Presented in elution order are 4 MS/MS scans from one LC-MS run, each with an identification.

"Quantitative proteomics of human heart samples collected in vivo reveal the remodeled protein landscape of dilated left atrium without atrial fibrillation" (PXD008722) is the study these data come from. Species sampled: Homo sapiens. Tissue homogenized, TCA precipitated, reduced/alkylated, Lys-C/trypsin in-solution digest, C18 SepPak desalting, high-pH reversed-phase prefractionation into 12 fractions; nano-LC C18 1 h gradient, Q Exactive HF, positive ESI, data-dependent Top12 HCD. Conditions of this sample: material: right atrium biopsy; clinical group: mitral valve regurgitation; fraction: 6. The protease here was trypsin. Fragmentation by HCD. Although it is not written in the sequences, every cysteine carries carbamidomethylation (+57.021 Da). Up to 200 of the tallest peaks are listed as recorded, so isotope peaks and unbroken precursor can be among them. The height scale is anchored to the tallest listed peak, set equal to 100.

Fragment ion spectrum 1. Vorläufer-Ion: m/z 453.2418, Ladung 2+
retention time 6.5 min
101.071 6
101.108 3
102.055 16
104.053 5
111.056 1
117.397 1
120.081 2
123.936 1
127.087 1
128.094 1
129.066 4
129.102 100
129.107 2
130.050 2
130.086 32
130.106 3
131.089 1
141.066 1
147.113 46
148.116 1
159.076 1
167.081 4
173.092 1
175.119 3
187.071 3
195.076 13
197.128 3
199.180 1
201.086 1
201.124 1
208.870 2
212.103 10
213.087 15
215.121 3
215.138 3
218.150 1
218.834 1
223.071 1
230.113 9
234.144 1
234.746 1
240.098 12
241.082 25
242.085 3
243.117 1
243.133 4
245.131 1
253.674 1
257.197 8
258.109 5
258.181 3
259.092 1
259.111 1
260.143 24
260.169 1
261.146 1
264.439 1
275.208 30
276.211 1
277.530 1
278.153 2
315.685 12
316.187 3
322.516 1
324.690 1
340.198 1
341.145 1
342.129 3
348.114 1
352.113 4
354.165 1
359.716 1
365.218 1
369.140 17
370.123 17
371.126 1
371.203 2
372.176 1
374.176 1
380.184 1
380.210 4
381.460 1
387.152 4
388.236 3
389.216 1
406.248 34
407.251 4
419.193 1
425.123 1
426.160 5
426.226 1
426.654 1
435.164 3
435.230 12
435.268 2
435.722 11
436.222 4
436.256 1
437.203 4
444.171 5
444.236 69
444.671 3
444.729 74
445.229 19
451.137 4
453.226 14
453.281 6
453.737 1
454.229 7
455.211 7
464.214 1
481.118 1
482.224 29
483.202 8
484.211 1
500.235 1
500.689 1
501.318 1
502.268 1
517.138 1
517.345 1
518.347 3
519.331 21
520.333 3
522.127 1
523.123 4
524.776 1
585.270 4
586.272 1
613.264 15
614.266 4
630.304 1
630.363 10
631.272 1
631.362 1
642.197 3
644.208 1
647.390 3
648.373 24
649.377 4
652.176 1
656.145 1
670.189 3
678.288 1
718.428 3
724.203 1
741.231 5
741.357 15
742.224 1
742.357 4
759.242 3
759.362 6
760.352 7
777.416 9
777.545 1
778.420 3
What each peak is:
y(1) +K 147.113
y(2) +K 275.208
y(3) +M 406.248
y(4) +I 519.331
y(4)^2 260.169
y(5) +E 648.373
y(5)^2 324.690
y(6) +E 777.416
y(6)^2 389.216
b(2) +QE 258.109
b(3) +E 387.152
b(4) +I 500.235
b(5) +M 631.272
b(6) +K 759.362
b(6)^2 380.184
y(1)-H2O 129.102
y(1)-NH3 130.086
y(2)-H2O 257.197
y(2)-NH3 258.181
y(3)-H2O 388.236
y(4)-H2O 501.318
y(5)-H2O 630.363
y(5)-H2O^2 315.685
y(6)-H2O^2 380.210
b(2)-H2O 240.098
b(2)-NH3 241.082
b(3)-H2O 369.140
b(3)-NH3 370.123
b(4)-H2O 482.224
b(5)-H2O 613.264
b(6)-H2O 741.357
a(1) 101.071
a(2) 230.113
p-H2O^2 444.236
p-NH3^2 444.729
EI-CO internal 215.138
EI internal 243.133
IM internal 245.131
EE internal 259.092
MK internal 260.143
EEI-H2O internal 354.165
EEI internal 372.176
EIM internal 374.176
EIMK internal 502.268
K immonium 101.108
E immonium 102.055
M immonium 104.053
y(1)-NH3 iso1 131.089
y(1) iso1 148.116
b(2)-NH3 iso1 242.085
b(2) iso1 259.111
MK internal iso1 261.146
y(2) iso1 276.211
y(5)-H2O^2 iso1 316.187
b(3)-NH3 iso1 371.126
y(3) iso1 407.251
p-NH3^2 iso1 445.229
y(4) iso1 520.333
b(5)-H2O iso1 614.266
y(5)-H2O iso1 631.362
y(5) iso1 649.377
b(6)-H2O iso1 742.357
y(6) iso1 778.420
Putative IDs:
- QEEIMKK: 0.99
Protein match: Caveolae-associated protein 4 (CAVIN4, Q5BKX8)
Residues the ladder does not order: none

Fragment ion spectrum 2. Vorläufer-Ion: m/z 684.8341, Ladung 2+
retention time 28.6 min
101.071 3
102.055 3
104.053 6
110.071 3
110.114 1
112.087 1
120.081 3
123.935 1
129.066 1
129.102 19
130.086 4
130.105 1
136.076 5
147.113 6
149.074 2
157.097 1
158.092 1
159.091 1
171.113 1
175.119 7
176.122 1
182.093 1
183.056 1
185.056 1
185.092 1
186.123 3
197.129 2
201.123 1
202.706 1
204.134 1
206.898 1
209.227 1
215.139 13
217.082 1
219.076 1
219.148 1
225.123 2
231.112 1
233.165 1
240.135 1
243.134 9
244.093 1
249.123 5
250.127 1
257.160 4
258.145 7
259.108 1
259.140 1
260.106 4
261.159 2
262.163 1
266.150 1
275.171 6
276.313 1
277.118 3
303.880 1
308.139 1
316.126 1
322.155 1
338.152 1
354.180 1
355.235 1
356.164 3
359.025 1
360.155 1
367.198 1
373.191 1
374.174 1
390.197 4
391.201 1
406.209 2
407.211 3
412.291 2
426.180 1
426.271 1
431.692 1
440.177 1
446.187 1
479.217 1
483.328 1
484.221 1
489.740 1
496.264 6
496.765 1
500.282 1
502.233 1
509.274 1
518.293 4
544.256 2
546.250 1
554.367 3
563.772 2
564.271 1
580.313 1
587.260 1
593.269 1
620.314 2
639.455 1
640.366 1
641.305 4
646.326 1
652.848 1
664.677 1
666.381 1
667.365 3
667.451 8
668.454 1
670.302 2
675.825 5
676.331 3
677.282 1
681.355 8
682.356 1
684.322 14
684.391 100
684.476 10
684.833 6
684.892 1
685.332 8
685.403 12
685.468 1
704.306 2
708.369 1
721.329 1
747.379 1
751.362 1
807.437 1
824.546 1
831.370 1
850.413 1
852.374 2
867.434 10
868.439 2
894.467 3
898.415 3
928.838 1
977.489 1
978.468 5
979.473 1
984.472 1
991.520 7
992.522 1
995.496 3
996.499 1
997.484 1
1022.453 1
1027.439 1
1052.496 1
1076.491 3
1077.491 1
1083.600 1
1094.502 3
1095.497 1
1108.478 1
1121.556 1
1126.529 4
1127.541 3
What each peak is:
y(1) +K 147.113
y(2) +Q 275.171
y(3) +D 390.197
y(4) +K 518.293
y(5) +Y 681.355
y(6) +W 867.434
y(7) +Q 995.496
y(8) +M 1126.529
y(8)^2 563.772
y(9)^2 +L 620.314
b(2) +EL 243.134
b(3) +M 374.174
b(4) +Q 502.233
b(8) 1094.502
y(1)-H2O 129.102
y(1)-NH3 130.086
y(2)-H2O 257.160
y(2)-NH3 258.145
y(4)-H2O 500.282
y(6)-NH3 850.413
y(7)-H2O 977.489
y(7)-NH3 978.468
y(7)-NH3^2 489.740
b(2)-H2O 225.123
b(3)-H2O 356.164
b(4)-H2O 484.221
b(5)-H2O 670.302
b(8)-H2O 1076.491
a(1) 102.055
a(2) 215.139
p-H2O^2 675.825
p^2 684.833
DQ internal 244.093
MQ internal 260.106
LMQ internal 373.191
MQW internal 446.187
WYKD internal 593.269
Q immonium 101.071
M immonium 104.053
Y immonium 136.076
W immonium 159.091
y(1)-H2O iso1 130.105
y(3) iso1 391.201
y(8)^2 iso1 564.271
p-H2O^2 iso1 676.331
y(5) iso1 682.356
p^2 iso1 685.332
y(6) iso1 868.439
y(7)-NH3 iso1 979.473
y(7) iso1 996.499
b(8)-H2O iso1 1077.491
b(8) iso1 1095.497
y(8) iso1 1127.541
Putative IDs:
- ELMQWYKDQK: 0.99
Protein match: Serine/threonine-protein phosphatase 5 (PPP5C, P53041)
Residues the ladder does not order: none

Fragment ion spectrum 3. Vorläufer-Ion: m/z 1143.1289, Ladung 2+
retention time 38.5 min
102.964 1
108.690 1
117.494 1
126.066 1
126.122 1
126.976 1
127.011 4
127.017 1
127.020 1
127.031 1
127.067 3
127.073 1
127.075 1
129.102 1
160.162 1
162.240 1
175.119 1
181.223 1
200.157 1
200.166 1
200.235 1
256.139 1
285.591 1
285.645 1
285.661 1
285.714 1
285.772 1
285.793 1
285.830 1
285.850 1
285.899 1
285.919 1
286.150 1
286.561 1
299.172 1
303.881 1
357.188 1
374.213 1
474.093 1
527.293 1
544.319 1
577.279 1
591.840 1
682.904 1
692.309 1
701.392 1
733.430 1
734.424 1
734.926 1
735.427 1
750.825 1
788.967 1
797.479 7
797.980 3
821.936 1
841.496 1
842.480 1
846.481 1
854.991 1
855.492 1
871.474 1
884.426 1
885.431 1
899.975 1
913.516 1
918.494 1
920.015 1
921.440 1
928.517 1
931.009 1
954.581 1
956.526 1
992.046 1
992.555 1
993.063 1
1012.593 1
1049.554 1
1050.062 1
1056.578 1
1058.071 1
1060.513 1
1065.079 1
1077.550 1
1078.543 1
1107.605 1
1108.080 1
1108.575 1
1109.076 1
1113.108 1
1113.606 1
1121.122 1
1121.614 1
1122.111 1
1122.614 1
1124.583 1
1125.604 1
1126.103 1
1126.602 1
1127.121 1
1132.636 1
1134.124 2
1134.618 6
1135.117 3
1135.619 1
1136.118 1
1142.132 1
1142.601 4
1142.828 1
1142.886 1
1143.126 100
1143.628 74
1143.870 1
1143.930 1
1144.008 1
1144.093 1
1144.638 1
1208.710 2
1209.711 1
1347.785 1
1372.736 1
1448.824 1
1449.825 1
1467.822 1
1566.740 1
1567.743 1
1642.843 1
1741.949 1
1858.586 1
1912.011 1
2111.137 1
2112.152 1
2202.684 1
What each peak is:
y(1) +R 175.119
y(3) +AQ 374.213
y(5) +GL 544.319
y(9) 842.480
y(10) +A 913.516
y(11) +V 1012.593
y(13) +PV 1208.710
y(14)^2 +R 682.904
y(15)^2 +T 733.430
y(16)^2 +K 797.479
y(17)^2 +D 854.991
y(18)^2 +F 928.517
y(20)^2 +GA 992.555
y(21)^2 +M 1058.071
b(6) 577.279
b(7) +D 692.309
b(9) +KT 921.440
b(10) +R 1077.550
b(13) +PVV 1372.736
b(17)^2 821.936
b(18) +V 1741.949
b(18)^2 871.474
b(19)^2 +G 899.975
b(20)^2 +L 956.526
b(21)^2 +A 992.046
b(22) +Q 2111.137
y(2)-NH3 286.150
y(3)-NH3 357.188
y(5)-NH3 527.293
y(14)-NH3 1347.785
y(15)-NH3 1448.824
y(16)-NH3^2 788.967
y(17)-NH3^2 846.481
y(18)-NH3^2 920.015
y(21)-NH3^2 1049.554
b(10)-NH3 1060.513
p-H2O^2 1134.124
p-NH3^2 1134.618
p^2 1143.126
VAAG internal 299.172
y(16)^2 iso1 797.980
y(17)^2 iso1 855.492
y(20)^2 iso1 993.063
y(21)-NH3^2 iso1 1050.062
p-NH3^2 iso1 1135.117
p-NH3^2 iso2 1135.619
p-NH3^2 iso3 1136.118
p^2 iso1 1143.628
y(13) iso1 1209.711
y(15)-NH3 iso1 1449.825
b(22) iso1 2112.152
Putative IDs:
- VAMGAFDKTRPVVAAGAVGLAQR: 0.99
Protein match: Medium-chain specific acyl-CoA dehydrogenase, mitochondrial (ACADM, P11310)
Residues the ladder does not order: V1-A2, G4-A5, P11-V12, A15-A17

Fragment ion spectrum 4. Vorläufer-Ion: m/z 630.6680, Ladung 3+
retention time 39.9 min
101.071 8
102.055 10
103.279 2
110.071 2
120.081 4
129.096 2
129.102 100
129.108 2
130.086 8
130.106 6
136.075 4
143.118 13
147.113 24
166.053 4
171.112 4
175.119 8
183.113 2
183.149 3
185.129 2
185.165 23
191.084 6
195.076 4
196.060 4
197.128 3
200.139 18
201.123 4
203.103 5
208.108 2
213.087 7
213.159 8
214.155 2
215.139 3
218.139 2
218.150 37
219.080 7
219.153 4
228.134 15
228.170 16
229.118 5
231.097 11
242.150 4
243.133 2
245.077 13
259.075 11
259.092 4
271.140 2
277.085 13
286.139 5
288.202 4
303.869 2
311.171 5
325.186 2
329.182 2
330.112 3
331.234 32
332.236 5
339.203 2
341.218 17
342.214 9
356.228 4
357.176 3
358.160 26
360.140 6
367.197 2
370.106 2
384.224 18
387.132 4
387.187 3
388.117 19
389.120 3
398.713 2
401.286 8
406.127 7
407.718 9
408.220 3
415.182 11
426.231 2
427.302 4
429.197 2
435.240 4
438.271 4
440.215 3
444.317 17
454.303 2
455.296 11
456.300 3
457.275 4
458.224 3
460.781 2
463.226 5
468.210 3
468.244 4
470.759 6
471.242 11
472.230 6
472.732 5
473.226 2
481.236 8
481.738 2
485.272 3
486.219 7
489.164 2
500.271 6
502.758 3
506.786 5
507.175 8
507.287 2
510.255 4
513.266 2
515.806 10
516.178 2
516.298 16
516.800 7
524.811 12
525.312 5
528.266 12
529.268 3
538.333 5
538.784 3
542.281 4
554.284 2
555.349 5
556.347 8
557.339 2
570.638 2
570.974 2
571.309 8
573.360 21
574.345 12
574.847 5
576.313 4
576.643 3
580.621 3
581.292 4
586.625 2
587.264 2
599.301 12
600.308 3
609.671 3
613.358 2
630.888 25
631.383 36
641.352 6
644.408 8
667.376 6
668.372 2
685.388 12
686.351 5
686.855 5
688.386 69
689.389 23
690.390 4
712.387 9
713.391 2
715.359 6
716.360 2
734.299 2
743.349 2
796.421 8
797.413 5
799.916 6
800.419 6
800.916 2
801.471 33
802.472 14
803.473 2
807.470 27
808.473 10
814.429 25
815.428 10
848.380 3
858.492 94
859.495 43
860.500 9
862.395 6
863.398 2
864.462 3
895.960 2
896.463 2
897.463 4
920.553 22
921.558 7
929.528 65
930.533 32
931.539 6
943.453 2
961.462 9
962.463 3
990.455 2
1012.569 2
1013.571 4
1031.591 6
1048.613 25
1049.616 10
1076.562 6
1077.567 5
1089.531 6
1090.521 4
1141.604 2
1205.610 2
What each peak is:
y(1) +K 147.113
y(2) +A 218.150
y(3) +I 331.234
y(4) +I 444.317
y(5) +E 573.360
y(6) +D 688.386
y(7) +L 801.471
y(8) +G 858.492
y(9) +A 929.528
y(10) +M[Oxidation] 1076.562
y(10)^2 538.784
y(11) +E 1205.610
y(16)^2 895.960
b(2) +VK 228.170
b(3) +N 342.214
b(4) +L 455.296
b(5) +T 556.347
b(6) +E 685.388
b(7) +E 814.429
b(7)^2 407.718
b(8) +M[Oxidation] 961.462
b(8)^2 481.236
b(10) +AG 1089.531
y(1)-H2O 129.102
y(1)-NH3 130.086
y(2)-H2O 200.139
y(2)-NH3 201.123
y(5)-H2O 555.349
y(10)-CH4SO 1012.569
y(10)-CH4SO^2 506.786
y(11)-CH4SO 1141.604
b(3)-NH3 325.186
b(4)-NH3 438.271
b(5)-H2O 538.333
b(6)-H2O 667.376
b(7)-H2O 796.421
b(7)-H2O^2 398.713
b(8)-CH4SO 897.463
b(8)-H2O 943.453
b(8)-H2O^2 472.230
a(4) 427.302
GL-CO internal 143.118
GL internal 171.112
IA internal 185.129
M[Oxidation]A-CO internal 191.084
LT-H2O internal 197.128
TE-CO internal 203.103
TE-H2O internal 213.087
LT internal 215.139
M[Oxidation]A internal 219.080
NL internal 228.134
LD internal 229.118
TE internal 231.097
AGL internal 242.150
EI internal 243.133
DE internal 245.077
EM[Oxidation]-H2O internal 259.075
EE internal 259.092
EM[Oxidation] internal 277.085
GLD internal 286.139
NLT-H2O internal 311.171
NLT internal 329.182
KNL internal 356.228
AGLD internal 357.176
LDE internal 358.160
TEE internal 360.140
EEM[Oxidation]-H2O internal 388.117
EEM[Oxidation] internal 406.127
GLDE internal 415.182
KNLT internal 457.275
NLTE internal 458.224
LDEI internal 471.242
LTEE internal 473.226
TEEM[Oxidation] internal 507.175
E immonium 102.055
y(1)-H2O iso1 130.106
y(2) iso1 219.153
y(3) iso1 332.236
EEM[Oxidation]-H2O internal iso1 389.120
b(7)^2 iso1 408.220
b(4) iso1 456.300
b(8)-H2O^2 iso1 472.732
b(8)^2 iso1 481.738
y(10)-CH4SO^2 iso1 507.287
y(6) iso1 689.389
y(6) iso2 690.390
y(7) iso1 802.472
y(7) iso2 803.473
b(7) iso1 815.428
y(8) iso1 859.495
y(8) iso2 860.500
y(16)^2 iso1 896.463
y(9) iso1 930.533
y(9) iso2 931.539
b(8) iso1 962.463
y(10) iso1 1077.567
Putative IDs:
- VKNLTEEM[Oxidation]AGLDEIIAK: 0.99
Residues the ladder does not order: none
Apparently also in the isolation window: IVQIYKDLLR (2+), giving y(1) 175.119, b(2) 213.159, y(2) 288.202, b(3) 341.218, y(3) 401.286, b(4) 454.303, y(5) 644.408, y(6) 807.470, y(7) 920.553, y(8) 1048.613